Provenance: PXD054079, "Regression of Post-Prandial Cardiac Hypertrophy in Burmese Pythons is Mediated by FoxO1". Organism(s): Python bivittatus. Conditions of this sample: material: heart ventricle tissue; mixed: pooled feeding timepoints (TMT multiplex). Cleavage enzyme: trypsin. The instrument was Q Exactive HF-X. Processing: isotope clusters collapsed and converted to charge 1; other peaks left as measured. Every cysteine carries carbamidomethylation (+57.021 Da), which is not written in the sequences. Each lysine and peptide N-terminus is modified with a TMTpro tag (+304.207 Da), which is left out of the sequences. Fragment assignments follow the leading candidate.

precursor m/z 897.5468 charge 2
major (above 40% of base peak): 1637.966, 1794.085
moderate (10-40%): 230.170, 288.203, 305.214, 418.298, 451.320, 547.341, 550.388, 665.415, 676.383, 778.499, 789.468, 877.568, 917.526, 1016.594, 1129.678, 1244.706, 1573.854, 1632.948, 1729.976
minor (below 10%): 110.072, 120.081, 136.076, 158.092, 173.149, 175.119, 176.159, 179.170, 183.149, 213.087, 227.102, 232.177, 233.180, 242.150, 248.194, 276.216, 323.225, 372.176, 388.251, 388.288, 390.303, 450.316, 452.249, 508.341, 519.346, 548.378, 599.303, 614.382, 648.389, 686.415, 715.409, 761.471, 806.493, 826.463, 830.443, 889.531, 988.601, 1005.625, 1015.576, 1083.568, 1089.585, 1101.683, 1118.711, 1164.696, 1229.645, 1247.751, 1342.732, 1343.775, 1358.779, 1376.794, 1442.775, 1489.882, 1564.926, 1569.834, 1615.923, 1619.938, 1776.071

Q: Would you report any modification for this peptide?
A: No modification to report.

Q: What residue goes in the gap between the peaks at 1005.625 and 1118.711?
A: The two peaks differ by 113.086; this matches leucine or isoleucine (L/I), residue mass 113.084.

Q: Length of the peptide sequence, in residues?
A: Residues: 10.

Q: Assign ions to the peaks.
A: int. LQ 242.150; whole tag 305.214; int. EEL 372.176; a1 390.303; b1 418.298; y1 451.320; a2 519.346; b2 547.341; y2 550.388; a3 648.389; y3 665.415; b3 676.383; y4-NH3 761.471; y4 778.499; b4 789.468; y5 877.568; a5 889.531; b5 917.526; y6-NH3 988.601; y6 1005.625; b6 1016.594; y7-NH3 1101.683; y7 1118.711; b7 1129.678; b8 1244.706; y8 1247.751; b9 1343.775; y9-H2O 1358.779; y9 1376.794; prec 1794.085

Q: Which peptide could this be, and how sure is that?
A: LEELQVIDVK
Confidence: 99%

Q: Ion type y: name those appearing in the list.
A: y1, y2, y3, y4, y5, y6, y7, y8 and y9.

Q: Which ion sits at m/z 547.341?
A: The ion b2 gives the peak at m/z 547.341; it corresponds to the first 2 residues (LE), charge 1+.